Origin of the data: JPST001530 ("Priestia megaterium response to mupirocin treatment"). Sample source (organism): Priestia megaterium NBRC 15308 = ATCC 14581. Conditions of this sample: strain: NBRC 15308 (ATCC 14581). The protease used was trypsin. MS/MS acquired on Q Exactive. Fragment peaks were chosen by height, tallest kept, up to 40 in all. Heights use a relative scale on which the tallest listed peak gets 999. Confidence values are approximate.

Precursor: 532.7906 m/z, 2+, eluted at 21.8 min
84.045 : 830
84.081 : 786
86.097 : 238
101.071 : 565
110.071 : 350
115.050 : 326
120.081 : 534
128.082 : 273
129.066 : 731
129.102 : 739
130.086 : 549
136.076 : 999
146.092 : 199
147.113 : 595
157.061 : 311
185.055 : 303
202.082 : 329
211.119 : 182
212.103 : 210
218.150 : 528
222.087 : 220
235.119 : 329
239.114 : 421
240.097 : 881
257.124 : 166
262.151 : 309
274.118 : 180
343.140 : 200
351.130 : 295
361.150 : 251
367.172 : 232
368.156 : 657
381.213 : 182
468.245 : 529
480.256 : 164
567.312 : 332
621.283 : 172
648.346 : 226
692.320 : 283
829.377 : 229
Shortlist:
* QQQIVSYAK [99%]
Chemical formula: C47H77N13O15
Calculated mass: 1063.5662 Da
Error: +0.4 ppm
Explained intensity: 59%
Cleavages seen: 6 of 8
Taxon: Priestia megaterium
Precursor neutral mass: 1063.567 Da
Stretches of unproven order: Q3-I4
Assignments:
ion	m/z
y1	147.113
y2	218.150
y3	381.213
y4	468.245
y5	567.312
b2	257.124
y1-H2O	129.102
y1-NH3	130.086
b2-H2O	239.114
b2-NH3	240.097
b3-H2O	367.172
b3-NH3	368.156
b4-H2O	480.256
a1	101.071
immonium Q-NH3	84.045
immonium K-NH3	84.081
immonium L/I	86.097
immonium Y	136.076